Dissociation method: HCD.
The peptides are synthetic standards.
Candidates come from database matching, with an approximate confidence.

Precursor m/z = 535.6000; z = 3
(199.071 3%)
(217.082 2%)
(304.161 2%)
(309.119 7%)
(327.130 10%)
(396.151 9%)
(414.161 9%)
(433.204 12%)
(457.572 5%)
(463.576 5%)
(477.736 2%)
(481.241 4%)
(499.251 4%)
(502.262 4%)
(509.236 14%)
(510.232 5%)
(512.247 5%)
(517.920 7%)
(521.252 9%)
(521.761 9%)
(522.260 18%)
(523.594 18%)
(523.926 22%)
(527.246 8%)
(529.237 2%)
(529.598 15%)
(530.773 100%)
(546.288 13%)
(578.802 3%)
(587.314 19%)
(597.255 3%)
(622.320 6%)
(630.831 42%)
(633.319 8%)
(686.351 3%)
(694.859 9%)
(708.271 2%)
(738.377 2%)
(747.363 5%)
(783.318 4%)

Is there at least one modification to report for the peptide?
No, none to report.

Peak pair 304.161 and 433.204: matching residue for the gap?
The difference is 129.043, which corresponds to glutamate (E), residue mass 129.043.

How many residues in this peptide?
Residue count: 14.

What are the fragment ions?
b2-H2O at 199.071, b2 at 217.082, y2 at 304.161, b3-H2O at 327.130, b4-H2O at 414.161, y3 at 433.204, y12+++ at 463.576, b9-H2O++ at 477.736, y8++ at 502.262, b10-H2O++ at 521.252, y9-NH3++ at 522.260, b5-H2O at 527.246, p-H2O+++ at 529.598, y9++ at 530.773, y4 at 546.288, y10-NH3++ at 578.802, y10++ at 587.314, y11-NH3++ at 622.320, y11++ at 630.831, y5 at 633.319, y12-NH3++ at 686.351, y12++ at 694.859, y13++ at 738.377, y6 at 747.363

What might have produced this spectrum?
ESQSIGKQNSLEER
Match probability: 0.99
Other possibilities: none